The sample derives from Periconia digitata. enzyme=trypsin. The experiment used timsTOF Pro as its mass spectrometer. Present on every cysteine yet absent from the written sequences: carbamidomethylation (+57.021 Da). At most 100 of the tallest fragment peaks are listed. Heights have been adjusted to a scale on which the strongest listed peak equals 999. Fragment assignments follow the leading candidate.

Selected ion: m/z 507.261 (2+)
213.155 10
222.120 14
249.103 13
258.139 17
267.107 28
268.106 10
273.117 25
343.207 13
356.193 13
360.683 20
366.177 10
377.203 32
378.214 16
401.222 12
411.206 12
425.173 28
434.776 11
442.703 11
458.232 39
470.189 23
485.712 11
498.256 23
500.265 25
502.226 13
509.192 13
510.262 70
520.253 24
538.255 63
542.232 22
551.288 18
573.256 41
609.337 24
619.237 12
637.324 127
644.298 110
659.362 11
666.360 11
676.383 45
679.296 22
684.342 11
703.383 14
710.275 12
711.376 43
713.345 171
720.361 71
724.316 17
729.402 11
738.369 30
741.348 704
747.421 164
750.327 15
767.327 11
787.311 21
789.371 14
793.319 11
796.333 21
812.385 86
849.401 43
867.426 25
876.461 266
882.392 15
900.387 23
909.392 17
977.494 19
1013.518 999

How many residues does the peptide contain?
Peptide length = 9 residues.

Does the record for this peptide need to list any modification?
None to report.

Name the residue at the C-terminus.
K, that is, lysine.

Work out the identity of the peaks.
y3 +TEK 377.203, y6 +SLV 676.383, y7 +A 747.421, y8 +E 876.461, b2 +HE 267.107, b4 +AS 425.173, b5 +L 538.255, b6 +V 637.324, b7 +T 738.369, b8 +E 867.426, y2-H2O 258.139, y6-NH3 659.362, y7-H2O 729.402, b2-H2O 249.103, b5-H2O 520.253, b7-H2O 720.361, b7-H2O^2 360.683, b8-H2O 849.401, a5 510.262, parent-H2O^2 498.256, parent 1013.518

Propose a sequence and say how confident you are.
* HEASLVTEK (high, 99%)